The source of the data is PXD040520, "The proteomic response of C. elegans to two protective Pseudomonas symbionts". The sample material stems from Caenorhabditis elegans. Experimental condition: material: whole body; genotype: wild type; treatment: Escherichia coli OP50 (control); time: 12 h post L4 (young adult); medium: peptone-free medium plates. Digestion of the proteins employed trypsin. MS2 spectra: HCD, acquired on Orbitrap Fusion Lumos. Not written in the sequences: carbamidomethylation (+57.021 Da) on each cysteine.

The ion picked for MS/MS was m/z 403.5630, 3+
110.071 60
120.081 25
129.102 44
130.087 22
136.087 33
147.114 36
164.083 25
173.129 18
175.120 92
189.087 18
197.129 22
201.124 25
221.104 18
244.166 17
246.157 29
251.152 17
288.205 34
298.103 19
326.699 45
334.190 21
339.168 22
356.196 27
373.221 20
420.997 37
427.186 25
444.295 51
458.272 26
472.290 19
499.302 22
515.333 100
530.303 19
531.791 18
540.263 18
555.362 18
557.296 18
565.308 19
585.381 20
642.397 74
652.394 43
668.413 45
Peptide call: KEADIHALGVR
Confidence: strong, 90%
PTMs: none
Chemical formula: C52H89N17O16
Calculated mass: 1207.6673 Da
Precursor error: -0.1 ppm
Cleavages seen: 4 of 10
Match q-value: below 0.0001
Source protein: Myosin-1 (myo-1, P02567)
Protein's organism: Caenorhabditis elegans
Order taken from the database: K1-I5, L8-V10
Peak labels:
* 110.07 = imm(H)
* 175.12 = y1
* 326.70 = y6 2+
* 339.17 = b6-NH3 2+
* 427.19 = b4-NH3
* 444.30 = y4
* 515.33 = y5
* 531.79 = y10-H2O 2+
* 557.30 = b5
* 652.39 = y6